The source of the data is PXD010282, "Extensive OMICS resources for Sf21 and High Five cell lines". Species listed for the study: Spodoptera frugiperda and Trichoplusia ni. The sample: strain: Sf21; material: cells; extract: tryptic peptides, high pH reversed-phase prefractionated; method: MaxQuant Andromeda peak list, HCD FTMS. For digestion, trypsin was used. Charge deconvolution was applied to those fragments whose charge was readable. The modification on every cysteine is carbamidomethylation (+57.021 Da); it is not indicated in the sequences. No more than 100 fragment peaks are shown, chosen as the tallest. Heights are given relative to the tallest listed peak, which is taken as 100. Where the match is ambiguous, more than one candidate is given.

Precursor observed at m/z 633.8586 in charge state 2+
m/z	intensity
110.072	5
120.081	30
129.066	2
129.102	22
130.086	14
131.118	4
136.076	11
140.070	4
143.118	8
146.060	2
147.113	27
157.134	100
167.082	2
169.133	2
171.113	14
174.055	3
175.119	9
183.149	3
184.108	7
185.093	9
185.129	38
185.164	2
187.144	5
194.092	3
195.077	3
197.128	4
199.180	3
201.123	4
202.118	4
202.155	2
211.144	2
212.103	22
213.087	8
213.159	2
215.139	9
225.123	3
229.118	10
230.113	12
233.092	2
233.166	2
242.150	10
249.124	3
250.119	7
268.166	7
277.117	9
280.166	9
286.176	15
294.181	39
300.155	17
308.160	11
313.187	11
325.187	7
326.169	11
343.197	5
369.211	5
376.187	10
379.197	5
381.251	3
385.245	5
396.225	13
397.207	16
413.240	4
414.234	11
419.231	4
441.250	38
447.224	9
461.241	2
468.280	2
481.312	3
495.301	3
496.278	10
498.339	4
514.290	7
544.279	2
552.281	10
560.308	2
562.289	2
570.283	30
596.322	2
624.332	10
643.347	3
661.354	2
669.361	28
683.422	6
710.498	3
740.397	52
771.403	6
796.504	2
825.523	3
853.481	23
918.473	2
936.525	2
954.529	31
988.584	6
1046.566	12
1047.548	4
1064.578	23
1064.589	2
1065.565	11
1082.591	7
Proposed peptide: ALQTLAVEFFK
Estimated probability: 99%
Other candidates: none close
Precursor error: +0.5 ppm
Share of listed intensity explained: 73%
Bond coverage: 8 of 10
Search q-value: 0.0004
Order not fixed by the main ion series: A1-L2, V7-E8
Peak labels:
imm. F	120.081
y1-H2O	129.102
y1-NH3	130.086
internal AV-CO	143.118
y1	147.113
a2	157.134
internal AV	171.113
b2	185.129
internal TL-CO	187.144
internal TL-H2O	197.128
internal VE-CO	201.123
internal QT-CO	202.118
internal QT-H2O	212.103
internal TL	215.139
internal VE	229.118
internal QT	230.113
internal LQ	242.150
internal EF-CO	249.124
internal TLA-H2O	268.166
internal EF	277.117
internal TLA	286.176
y2	294.181
internal AVE	300.155
b3	313.187
internal LQT-H2O	325.187
internal LQT	343.197
internal VEF	376.187
internal TLAV	385.245
b4-H2O	396.225
b4-NH3	397.207
internal LAVE	413.240
b4	414.234
y3	441.250
internal AVEF	447.224
y4-H2O	552.281
y5	669.361
y6	740.397
y7	853.481
y8-H2O	936.525
y8	954.529
y9-H2O	1064.578
y9-NH3	1065.565
y9	1082.591